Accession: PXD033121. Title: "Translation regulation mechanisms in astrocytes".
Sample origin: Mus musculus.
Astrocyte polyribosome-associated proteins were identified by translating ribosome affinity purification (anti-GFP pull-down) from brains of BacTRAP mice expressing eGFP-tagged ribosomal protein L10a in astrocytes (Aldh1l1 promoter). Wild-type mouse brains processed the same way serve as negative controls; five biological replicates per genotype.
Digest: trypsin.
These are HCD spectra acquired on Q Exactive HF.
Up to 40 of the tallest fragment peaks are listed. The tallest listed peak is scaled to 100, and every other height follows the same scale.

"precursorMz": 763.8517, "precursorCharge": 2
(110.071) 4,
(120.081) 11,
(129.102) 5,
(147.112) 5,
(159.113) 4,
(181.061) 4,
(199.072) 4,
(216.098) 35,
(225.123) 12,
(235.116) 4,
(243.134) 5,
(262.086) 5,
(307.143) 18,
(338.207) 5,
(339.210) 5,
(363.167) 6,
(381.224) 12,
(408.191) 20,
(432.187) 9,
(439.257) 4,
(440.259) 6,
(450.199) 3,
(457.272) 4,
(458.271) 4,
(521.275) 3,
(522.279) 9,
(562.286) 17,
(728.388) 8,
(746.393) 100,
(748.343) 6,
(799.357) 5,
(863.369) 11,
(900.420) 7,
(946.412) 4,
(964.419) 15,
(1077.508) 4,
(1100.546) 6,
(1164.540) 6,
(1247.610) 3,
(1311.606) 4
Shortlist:
  SQFSLTN(+0.98)GM(+15.99)YPHK: 98%
Modifications: deamidation on N7 and oxidation on M9 | Chemical formula: C67H99N17O22S | Precursor error: +1.1 ppm | Explained intensity: 38% | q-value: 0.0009 | From protein: Large ribosomal subunit protein eL6 (Rpl6, P47911) | Order not fixed by the main ion series: S1-Q2, G8-Y10, P11-H12
Fragment matches:
(110.071) 4 [imm H],
(120.081) 11 [imm F],
(129.102) 5 [y1-H2O],
(147.112) 5 [y1],
(159.113) 4 [unknown],
(181.061) 4 [unknown],
(199.072) 4 [b2-NH3],
(216.098) 35 [b2],
(225.123) 12 [unknown],
(235.116) 4 [unknown],
(243.134) 5 [unknown],
(262.086) 5 [unknown],
(307.143) 18 [unknown],
(338.207) 5 [unknown],
(339.210) 5 [unknown],
(363.167) 6 [b3],
(381.224) 12 [y3],
(408.191) 20 [unknown],
(432.187) 9 [y7++],
(439.257) 4 [unknown],
(440.259) 6 [unknown],
(450.199) 3 [b4],
(457.272) 4 [unknown],
(458.271) 4 [unknown],
(521.275) 3 [unknown],
(522.279) 9 [unknown],
(562.286) 17 [unknown],
(728.388) 8 [unknown],
(746.393) 100 [unknown],
(748.343) 6 [y6],
(799.357) 5 [unknown],
(863.369) 11 [y7],
(900.420) 7 [y8-CH4SO],
(946.412) 4 [y8-H2O],
(964.419) 15 [y8],
(1077.508) 4 [y9],
(1100.546) 6 [unknown],
(1164.540) 6 [y10],
(1247.610) 3 [y11-CH4SO],
(1311.606) 4 [y11]